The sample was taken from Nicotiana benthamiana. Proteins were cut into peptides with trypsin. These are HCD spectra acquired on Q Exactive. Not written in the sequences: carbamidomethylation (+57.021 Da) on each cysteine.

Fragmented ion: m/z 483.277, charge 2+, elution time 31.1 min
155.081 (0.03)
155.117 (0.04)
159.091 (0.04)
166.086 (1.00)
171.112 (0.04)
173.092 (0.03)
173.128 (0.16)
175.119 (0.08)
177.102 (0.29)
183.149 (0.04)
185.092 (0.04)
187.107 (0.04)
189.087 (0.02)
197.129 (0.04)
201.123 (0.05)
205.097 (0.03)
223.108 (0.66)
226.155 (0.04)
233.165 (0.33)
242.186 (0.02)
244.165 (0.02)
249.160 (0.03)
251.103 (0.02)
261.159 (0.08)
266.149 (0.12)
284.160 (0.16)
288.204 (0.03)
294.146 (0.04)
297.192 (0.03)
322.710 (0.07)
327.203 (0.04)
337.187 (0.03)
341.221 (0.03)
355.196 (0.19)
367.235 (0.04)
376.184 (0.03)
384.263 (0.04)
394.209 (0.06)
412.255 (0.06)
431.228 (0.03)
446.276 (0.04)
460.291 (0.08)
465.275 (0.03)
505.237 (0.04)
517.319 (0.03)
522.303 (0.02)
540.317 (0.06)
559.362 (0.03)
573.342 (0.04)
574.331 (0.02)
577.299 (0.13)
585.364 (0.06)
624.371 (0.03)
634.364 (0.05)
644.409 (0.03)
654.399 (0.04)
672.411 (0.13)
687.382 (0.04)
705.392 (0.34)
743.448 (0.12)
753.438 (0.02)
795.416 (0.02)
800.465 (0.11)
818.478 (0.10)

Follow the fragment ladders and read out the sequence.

The precursor ion at m/z 483.277 carries charge 2+, so its neutral mass is 964.539 Da.

y ions: C-terminus first, starting mass water plus a proton (19.018):
y1 166.086: +147.068 = F
y2 223.108: +57.022 = G
y3 294.146: +71.038 = A
y? 577.299: +283.153 = an unassigned stretch
y? 705.392: +128.093 = K
y? 818.478: +113.086 = L/I
Step from the final y ion to the whole peptide (MH+): 147.07 = F

b series read N-terminus first; origin at a proton (1.007):
b2 261.159: +260.152 = perhaps F + L/I (order unknown)
b? 573.342: +312.183 = tentatively R + R
b? 672.411: +99.069 = V
b? 743.448: +71.037 = A
b? 800.465: +57.017 = G
The last b ion falls 147.07 short of MH+ minus water, which corresponds to F

b 573.342 plus y 577.299 differs from the neutral mass plus two protons by 184.09 = perhaps P + S (order unknown)

That gives FLK(184.09 Da)VAGF; these steps do not settle the rest. Mass does not tell L from I, so L stands for either.

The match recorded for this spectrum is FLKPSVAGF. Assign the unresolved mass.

The gap of 184.09 is PS, calculated 184.085.
Total: 964.538 Da calculated, 964.539 Da from the precursor.

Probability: 0.99
Annotation: 166.086 is y1 +F | 223.108 is y2 +G | 294.146 is y3 +A | 577.299 is y6 +PSV | 705.392 is y7 +K | 818.478 is y8 +L | 261.159 is b2 +FL | 573.342 is b5 +KPS | 672.411 is b6 +V | 743.448 is b7 +A | 800.465 is b8 +G | 205.097 is y2-H2O | 687.382 is y7-H2O | 654.399 is b6-H2O | 233.165 is a2 | 171.112 is internal-VA | 185.092 is internal-PS | 187.107 is internal-SV | 226.155 is internal-KP | 242.186 is internal-LK | 266.149 is internal-PSV-H2O | 284.160 is internal-PSV | 355.196 is internal-PSVA | 412.255 is internal-KPSV